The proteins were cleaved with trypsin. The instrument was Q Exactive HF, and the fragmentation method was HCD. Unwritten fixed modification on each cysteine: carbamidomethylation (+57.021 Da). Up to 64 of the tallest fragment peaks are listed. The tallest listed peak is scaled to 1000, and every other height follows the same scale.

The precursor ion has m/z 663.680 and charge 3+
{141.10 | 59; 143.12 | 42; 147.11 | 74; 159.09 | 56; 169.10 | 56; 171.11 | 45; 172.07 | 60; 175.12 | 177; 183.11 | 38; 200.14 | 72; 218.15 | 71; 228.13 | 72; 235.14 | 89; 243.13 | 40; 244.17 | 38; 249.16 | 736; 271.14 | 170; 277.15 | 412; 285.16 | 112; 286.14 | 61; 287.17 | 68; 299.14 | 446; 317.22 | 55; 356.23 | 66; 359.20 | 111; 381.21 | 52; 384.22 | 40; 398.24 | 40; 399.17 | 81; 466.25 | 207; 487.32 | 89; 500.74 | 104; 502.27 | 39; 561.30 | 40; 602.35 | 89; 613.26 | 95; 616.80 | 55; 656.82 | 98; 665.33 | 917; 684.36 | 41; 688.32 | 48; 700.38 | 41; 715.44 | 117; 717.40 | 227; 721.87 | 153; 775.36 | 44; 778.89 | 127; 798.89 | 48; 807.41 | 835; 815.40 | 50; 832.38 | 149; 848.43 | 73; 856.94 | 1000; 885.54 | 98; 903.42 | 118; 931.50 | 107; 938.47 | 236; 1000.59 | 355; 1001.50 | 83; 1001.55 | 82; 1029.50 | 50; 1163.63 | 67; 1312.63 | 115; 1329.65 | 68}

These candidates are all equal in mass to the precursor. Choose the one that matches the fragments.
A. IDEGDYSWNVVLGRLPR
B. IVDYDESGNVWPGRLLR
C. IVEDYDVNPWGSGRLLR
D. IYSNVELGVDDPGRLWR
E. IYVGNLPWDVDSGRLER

E = IYVGNLPWDVDSGRLER.

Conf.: confident, 99%
Peak annotations:
175.12  y1
717.40  y6
359.20  y6 2+
931.50  y8
466.25  y8 2+
616.80  y10 2+
1329.65  y11
665.33  y11 2+
721.87  y12 2+
778.89  y13 2+
807.41  y14 2+
856.94  y15 2+
938.47  y16 2+
277.15  b2
700.38  y6-NH3
815.40  y7-NH3
1029.50  y9-NH3
1312.63  y11-NH3
656.82  y11-NH3 2+
798.89  y14-NH3 2+
848.43  y15-NH3 2+
249.16  a2
172.07  GN internal
200.14  NL-CO internal
228.13  NL internal
243.13  LE internal
271.14  VGN internal
285.16  GNL internal
384.22  VGNL internal
399.17  PWD internal
613.26  PWDVD internal
159.09  imm W